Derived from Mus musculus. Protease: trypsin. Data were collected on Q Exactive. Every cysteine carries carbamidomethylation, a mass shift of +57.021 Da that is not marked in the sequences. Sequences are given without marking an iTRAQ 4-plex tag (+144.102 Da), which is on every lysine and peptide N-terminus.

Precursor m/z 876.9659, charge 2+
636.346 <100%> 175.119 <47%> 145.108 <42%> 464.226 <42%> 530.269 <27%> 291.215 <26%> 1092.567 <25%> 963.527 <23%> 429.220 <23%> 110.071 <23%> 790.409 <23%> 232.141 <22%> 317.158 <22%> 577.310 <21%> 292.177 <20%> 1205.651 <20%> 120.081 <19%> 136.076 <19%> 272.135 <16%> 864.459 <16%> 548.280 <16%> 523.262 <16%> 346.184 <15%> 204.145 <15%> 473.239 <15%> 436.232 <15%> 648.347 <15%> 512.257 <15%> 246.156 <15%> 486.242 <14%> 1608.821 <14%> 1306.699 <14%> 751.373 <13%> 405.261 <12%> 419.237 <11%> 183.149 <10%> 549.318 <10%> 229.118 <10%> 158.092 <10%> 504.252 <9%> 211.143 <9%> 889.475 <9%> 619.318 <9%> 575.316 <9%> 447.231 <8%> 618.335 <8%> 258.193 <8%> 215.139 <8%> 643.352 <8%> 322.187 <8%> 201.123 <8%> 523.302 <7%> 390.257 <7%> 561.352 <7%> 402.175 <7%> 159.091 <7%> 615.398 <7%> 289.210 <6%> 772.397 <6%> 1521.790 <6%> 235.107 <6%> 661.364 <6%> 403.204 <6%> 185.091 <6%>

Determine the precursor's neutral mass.
1751.917 Da, obtained as 2 × (m/z − 1.00728).

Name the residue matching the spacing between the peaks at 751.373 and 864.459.
Observed 113.086, residue mass 113.084, matched to leucine or isoleucine (L/I).

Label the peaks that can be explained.
y(1) (175.119); y(3) (436.232); y(4) (523.262); y(5) (636.346); y(6) (751.373); y(7) (864.459); y(8) (963.527); y(9) (1092.567); y(10) (1205.651); y(11) (1306.699); y(13) (1521.790); b(1) (232.141); b(2) (346.184); b(3) (447.231); b(4) (548.280); b(5) (661.364); b(6) (790.409); b(7) (889.475); y(1)-NH3 (158.092); y(2)-NH3 (272.135); y(5)-H2O (618.335); y(5)-NH3 (619.318); b(3)-H2O (429.220); b(4)-H2O (530.269); b(5)-H2O (643.352); b(6)-H2O (772.397); a(1) (204.145); a(3) (419.237); int(LS) (201.123); int(TL) (215.139); int(EV) (229.118); int(SF) (235.107); imm F (120.081); intact tag (145.108)

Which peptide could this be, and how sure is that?
SNTTLEVLDLSFNR, confident, 99%

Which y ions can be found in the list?
y1, y3, y4, y5, y6, y7, y8, y9, y10, y11 and y13.

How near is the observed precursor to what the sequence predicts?
Expected m/z 876.9661; deviation -0.2 ppm.